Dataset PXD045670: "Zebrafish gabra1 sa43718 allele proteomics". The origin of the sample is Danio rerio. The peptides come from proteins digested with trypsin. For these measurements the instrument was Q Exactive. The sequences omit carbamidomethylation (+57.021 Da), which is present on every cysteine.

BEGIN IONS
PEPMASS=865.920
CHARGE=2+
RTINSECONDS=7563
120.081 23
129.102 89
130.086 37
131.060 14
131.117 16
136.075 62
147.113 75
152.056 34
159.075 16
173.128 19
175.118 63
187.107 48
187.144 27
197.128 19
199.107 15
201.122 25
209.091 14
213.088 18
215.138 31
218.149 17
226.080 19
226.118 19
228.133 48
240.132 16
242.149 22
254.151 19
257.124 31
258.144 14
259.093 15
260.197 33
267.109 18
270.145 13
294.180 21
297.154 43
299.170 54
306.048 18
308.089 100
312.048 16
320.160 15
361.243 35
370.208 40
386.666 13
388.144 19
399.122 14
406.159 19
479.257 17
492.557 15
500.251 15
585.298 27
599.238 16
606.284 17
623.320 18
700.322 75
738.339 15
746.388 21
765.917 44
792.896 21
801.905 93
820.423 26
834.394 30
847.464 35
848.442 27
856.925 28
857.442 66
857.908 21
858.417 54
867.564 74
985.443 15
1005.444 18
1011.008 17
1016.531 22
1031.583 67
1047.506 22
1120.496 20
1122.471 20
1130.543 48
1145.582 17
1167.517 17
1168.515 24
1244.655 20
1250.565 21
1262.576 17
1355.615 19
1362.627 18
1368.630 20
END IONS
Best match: INAAIQDM[+15.9949]PENEEIK
Posterior probability: 0.99
Competing matches: none close
Elemental formula: C72H119N19O28S | Matched intensity: 18% | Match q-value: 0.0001 | Source protein: CDK5 regulatory subunit-associated protein 3 (cdk5rap3, Q6IQA6) | Position in protein: 41-55 | Neutral mass: 1729.825 Da | Order not shown by the fragments: I1-N2, I5-D7, P9-E13
Fragment ions: [(129.10, "y1-18"), (130.09, "y1-17"), (147.11, "y1"), (228.13, "b2"), (260.20, "y2"), (299.17, "b3"), (370.21, "b4"), (858.42, "y7"), (1005.44, "y8")]